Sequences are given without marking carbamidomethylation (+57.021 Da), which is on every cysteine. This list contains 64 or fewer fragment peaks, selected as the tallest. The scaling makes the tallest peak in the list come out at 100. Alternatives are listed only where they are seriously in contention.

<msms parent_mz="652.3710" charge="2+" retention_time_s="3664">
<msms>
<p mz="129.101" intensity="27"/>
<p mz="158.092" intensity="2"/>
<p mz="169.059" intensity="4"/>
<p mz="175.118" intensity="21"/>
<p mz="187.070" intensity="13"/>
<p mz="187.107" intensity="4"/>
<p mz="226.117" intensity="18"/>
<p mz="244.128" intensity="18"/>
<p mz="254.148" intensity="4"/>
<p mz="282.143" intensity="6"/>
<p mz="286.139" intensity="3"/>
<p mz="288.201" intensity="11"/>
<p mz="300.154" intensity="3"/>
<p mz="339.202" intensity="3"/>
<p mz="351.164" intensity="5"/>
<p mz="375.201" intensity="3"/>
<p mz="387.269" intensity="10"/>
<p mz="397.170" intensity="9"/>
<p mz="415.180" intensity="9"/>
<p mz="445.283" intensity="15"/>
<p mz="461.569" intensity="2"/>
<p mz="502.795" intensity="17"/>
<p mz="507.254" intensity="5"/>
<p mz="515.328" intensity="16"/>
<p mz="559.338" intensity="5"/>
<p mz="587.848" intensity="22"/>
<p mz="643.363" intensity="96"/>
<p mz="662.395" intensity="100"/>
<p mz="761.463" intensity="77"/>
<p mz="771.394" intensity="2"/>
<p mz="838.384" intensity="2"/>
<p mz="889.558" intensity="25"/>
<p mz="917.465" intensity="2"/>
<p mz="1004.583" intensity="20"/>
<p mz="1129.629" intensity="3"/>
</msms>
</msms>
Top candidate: EGLDKVFQVLR [high, 99%]
Modified residues: none
Molecular formula: C59H98N16O17
Calculated monoisotopic mass: 1302.7296 Da
Precursor error: -1.6 ppm
Intensity explained: 88%
Backbone bonds with an ion: 10 of 10
Protein: RNA polymerase-binding transcription factor CarD (carD, A0R561)
Species: Mycolicibacterium smegmatis
Specificity: one end was not made by the enzyme
Ion assignments: 158.092 is y1-NH3+; 169.059 is b2-H2O+; 175.118 is y1+; 187.070 is b2+; 244.128 is int. DK; 282.143 is b3-H2O+; 286.139 is int. GLD; 288.201 is y2+; 300.154 is b3+; 375.201 is int. VFQ; 387.269 is y3+; 397.170 is b4-H2O+; 415.180 is b4+; 445.283 is y7++; 502.795 is y8++; 515.328 is y4+; 559.338 is y9++; 587.848 is y10++; 643.363 is p-H2O++; 662.395 is y5+; 761.463 is y6+; 771.394 is b7-H2O+; 889.558 is y7+; 917.465 is b8+; 1004.583 is y8+; 1129.629 is b10+

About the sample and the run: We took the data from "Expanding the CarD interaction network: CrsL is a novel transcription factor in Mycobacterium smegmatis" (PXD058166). Source organism: Mycolicibacterium smegmatis. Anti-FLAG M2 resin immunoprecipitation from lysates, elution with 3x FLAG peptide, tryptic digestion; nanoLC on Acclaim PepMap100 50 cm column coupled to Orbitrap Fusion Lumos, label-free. Conditions of this sample: material: cells; genotype: CarD-FLAG; treatment: anhydrotetracycline induction; dose: 1 ng/mL anhydrotetracycline; time: exponential phase (6 h); medium: Middlebrook 7H9 with 0.2% glycerol and 0.05% Tween 80; extract: anti-FLAG immunoprecipitation eluate. Digestion of the proteins employed trypsin. Acquisition: HCD on Orbitrap Fusion Lumos.